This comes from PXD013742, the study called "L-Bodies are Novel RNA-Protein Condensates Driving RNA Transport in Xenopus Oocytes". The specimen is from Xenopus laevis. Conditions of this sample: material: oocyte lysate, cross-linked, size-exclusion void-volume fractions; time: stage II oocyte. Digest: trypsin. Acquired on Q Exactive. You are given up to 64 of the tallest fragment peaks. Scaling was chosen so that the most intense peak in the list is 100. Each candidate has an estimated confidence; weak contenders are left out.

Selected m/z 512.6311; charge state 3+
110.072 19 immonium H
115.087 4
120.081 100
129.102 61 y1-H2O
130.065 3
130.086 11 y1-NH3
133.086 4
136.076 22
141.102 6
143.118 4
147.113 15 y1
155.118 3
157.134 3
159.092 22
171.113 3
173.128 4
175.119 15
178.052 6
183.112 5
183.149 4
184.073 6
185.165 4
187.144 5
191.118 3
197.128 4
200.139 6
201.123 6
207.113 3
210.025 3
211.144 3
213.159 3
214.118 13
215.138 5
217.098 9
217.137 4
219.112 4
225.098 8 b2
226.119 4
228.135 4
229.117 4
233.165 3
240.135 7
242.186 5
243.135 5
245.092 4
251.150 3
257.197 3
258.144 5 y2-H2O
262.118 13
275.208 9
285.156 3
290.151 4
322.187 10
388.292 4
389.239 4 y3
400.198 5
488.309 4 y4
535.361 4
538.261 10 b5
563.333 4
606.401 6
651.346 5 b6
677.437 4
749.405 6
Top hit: SHLEAILGNIVLEK [0.90]
Elemental formula: C69H118N18O21
Intensity explained: 26%
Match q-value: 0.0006
Species: Xenopus laevis
Neutral mass: 1534.871 Da
Residues whose order the peaks leave open: S1-H2, L3-A5, L7-I10, L12-E13